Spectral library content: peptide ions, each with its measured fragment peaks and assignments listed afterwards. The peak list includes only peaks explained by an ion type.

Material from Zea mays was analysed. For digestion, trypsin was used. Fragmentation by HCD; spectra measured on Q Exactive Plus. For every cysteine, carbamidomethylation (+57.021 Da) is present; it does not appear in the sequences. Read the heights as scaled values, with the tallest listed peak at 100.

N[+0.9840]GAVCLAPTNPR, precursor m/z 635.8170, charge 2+
112.087	4	immonium R-17
133.044	6	immonium C(cam)
143.118	9	int. AV-28
169.098	4	int. AP
171.113	7	int. AV
173.057	21	b2
175.120	11	y1
216.099	14	a3
244.094	66	b3
246.129	10	int. CL-28
255.146	5	y2-17
260.108	10	int. VC
272.173	16	y2
274.125	8	int. CL
313.153	4	int. PTN
315.168	19	a4
331.145	4	int. AVC
343.163	16	b4
345.159	10	int. CLA
369.186	7	y3-17
373.190	6	int. VCL
475.197	8	a5
487.263	4	y4
503.190	8	b5
567.289	7	y5-17
584.318	98	y5
638.330	3	y6-17
655.355	84	y6
768.441	53	y7
928.471	100	y8
1027.540	11	y9
ID confidence: near certain, 98%